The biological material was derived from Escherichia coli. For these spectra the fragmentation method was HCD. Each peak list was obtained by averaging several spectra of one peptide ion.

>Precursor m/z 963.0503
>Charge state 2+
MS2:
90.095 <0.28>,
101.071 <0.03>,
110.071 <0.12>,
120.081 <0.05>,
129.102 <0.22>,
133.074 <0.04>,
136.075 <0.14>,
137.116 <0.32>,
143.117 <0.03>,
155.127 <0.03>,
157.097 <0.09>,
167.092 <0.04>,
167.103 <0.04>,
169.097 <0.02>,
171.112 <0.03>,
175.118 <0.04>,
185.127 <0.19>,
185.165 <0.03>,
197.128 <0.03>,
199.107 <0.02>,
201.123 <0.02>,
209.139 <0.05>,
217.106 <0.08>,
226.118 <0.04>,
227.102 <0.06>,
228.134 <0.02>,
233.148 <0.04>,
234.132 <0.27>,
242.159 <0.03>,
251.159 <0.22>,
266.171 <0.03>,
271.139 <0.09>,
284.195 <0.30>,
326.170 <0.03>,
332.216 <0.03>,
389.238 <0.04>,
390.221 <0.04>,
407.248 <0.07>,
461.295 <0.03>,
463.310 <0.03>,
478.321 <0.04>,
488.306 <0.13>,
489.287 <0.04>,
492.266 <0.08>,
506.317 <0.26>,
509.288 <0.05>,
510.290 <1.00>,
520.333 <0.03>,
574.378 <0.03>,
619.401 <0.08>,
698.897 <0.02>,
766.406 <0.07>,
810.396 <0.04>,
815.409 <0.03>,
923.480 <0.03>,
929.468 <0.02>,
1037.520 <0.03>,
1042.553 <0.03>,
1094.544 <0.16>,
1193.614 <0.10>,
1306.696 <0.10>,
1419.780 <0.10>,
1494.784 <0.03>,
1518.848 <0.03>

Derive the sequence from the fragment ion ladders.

For the precursor at m/z 963.0503 in charge state 2+, the neutral mass is 1924.086 Da.

y series, read from the C-terminus, beginning at water plus a proton (19.018):
y1 185.127: +166.109 = R(+10.01)
y2 284.195: +99.068 = V
y4 510.290: +226.095 = possibly E + P (order not shown)
y? 810.396: +300.106 = possibly H + Y, or N + W (order not shown)
y? 923.480: +113.084 = L/I
y? 1037.520: +114.040 = N
y? 1094.544: +57.024 = G
y? 1193.614: +99.070 = V
y? 1306.696: +113.082 = L/I
y? 1419.780: +113.084 = L/I
y? 1518.848: +99.068 = V
MH+ minus the last y ion: 406.25 = a gap of unknown composition

b ladder, read from the N-terminal end, beginning with a proton (1.007):
b? 157.097: +156.090 = possibly R, or G + V (order not shown)
b? 271.139: +114.042 = N
b? 407.248: +136.109 = K(+8.01)
b? 506.317: +99.069 = V
b? 619.401: +113.084 = L/I

That gives (156.090 Da)NK[Label:13C(6)15N(2)]VLLVGNL(300.106 Da)(226.095 Da)VR[Label:13C(6)15N(4)]; these steps do not settle the rest. L is written for L/I.

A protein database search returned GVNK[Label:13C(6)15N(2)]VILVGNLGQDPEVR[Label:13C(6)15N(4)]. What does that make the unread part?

The gap of 156.090 is GV, calculated 156.090.
The gap of 300.106 is GQD, calculated 300.107.
The gap of 226.095 is PE, calculated 226.095.
Total: 1924.086 Da calculated, 1924.086 Da from the precursor.

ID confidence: 0.99
Assignments:
- y1 +R[Label:13C(6)15N(4)], 185.127
- y2 +V, 284.195
- y4 +PE, 510.290
- y7 +GQD, 810.396
- y8 +L, 923.480
- y9 +N, 1037.520
- y10 +G, 1094.544
- y11 +V, 1193.614
- y12 +L, 1306.696
- y13 +I, 1419.780
- y14 +V, 1518.848
- b2 +GV, 157.097
- b3 +N, 271.139
- b4 +K[Label:13C(6)15N(2)], 407.248
- b5 +V, 506.317
- b6 +I, 619.401
- b4-H2O, 389.238
- b4-NH3, 390.221
- b5-H2O, 488.306
- b5-NH3, 489.287
- a2, 129.102
- a5, 478.321
- int. LG-CO, 143.117
- int. LG, 171.112
- int. PE-CO, 199.107
- int. PE, 227.102
- int. NL, 228.134
- int. NK[Label:13C(6)15N(2)], 251.159
- int. PEV, 326.170
- int. NK[Label:13C(6)15N(2)]VI, 463.310
- immonium Q, 101.071